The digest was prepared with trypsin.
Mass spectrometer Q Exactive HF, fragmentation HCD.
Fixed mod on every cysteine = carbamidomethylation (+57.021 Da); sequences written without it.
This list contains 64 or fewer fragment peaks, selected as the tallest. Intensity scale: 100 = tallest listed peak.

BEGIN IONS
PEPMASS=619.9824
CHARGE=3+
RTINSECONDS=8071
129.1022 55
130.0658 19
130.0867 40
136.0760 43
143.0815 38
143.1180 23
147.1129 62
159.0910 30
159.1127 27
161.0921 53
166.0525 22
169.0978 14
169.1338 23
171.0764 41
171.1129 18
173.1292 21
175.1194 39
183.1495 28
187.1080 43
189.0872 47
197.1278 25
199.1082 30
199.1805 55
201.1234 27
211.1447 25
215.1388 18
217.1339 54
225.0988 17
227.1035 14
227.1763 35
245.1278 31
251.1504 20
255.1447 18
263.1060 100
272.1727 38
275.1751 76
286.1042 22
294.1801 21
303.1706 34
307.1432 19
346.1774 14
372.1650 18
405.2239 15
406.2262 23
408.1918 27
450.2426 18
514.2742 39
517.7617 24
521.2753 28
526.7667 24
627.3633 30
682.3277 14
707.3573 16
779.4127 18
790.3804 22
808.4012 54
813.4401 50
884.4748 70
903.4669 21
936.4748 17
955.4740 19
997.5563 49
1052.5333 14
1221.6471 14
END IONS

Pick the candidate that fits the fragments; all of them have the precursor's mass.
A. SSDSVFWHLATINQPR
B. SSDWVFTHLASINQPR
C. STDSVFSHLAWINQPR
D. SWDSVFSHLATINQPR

Option: C; peptide: STDSVFSHLAWINQPR.

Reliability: 99%
Peaks accounted for:
175.1194	y1
272.1727	y2
514.2742	y4
627.3633	y5
813.4401	y6
884.4748	y7
997.5563	y8
1221.6471	y10
189.0872	b2
255.1447	y2-NH3
171.0764	b2-H2O
286.1042	b3-H2O
161.0921	a2
372.1650	int FSH
159.0910	Imm-W